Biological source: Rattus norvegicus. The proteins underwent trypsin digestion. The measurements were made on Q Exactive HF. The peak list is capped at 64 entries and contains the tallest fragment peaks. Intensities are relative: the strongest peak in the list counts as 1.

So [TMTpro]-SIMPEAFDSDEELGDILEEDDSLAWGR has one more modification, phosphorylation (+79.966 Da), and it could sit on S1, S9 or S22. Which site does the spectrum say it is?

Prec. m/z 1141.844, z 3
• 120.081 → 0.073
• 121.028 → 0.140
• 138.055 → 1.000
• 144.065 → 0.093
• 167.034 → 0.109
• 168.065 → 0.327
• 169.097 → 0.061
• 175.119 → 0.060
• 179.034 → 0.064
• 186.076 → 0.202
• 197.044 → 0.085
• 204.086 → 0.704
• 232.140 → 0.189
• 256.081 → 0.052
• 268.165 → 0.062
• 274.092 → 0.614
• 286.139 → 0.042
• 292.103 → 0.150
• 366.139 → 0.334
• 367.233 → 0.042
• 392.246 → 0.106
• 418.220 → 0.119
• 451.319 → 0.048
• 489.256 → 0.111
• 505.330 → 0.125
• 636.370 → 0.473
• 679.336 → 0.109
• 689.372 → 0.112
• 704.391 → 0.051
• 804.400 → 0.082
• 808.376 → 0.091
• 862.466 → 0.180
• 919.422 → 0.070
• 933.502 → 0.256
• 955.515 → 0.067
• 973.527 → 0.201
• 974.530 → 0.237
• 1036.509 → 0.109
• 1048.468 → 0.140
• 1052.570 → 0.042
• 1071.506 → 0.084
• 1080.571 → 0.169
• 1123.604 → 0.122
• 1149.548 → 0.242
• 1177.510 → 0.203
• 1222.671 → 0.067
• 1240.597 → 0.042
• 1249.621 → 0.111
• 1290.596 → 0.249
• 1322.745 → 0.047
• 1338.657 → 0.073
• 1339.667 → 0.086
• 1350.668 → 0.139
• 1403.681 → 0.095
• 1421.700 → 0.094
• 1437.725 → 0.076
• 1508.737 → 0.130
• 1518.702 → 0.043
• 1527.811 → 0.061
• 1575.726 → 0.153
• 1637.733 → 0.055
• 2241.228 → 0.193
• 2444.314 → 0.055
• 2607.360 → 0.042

The position is S9, as in [TMTpro]-SIMPEAFDS[Phospho]DEELGDILEEDDSLAWGR. Fits S9, not S1: b3 at 636.370, b5 at 862.466 and b6 at 933.502. S9 accounts for y10 at 1177.510, y11 at 1290.596 and y14 at 1575.726, which S22 cannot do.

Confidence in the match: very high, 99%
Peak identities: 120.08 = imm. F, 175.12 = y1, 232.14 = y2, 286.14 = int(LGD), 392.25 = b1, 418.22 = y3, 489.26 = y4, 505.33 = b2, 636.37 = b3, 689.37 = y6, 804.40 = y7, 862.47 = b5, 919.42 = y8, 933.50 = b6, 1048.47 = y9, 1052.57 = a7, 1080.57 = b7, 1177.51 = y10, 1290.60 = y11, 1403.68 = y12, 1518.70 = y13, 1575.73 = y14, 1637.73 = b12-98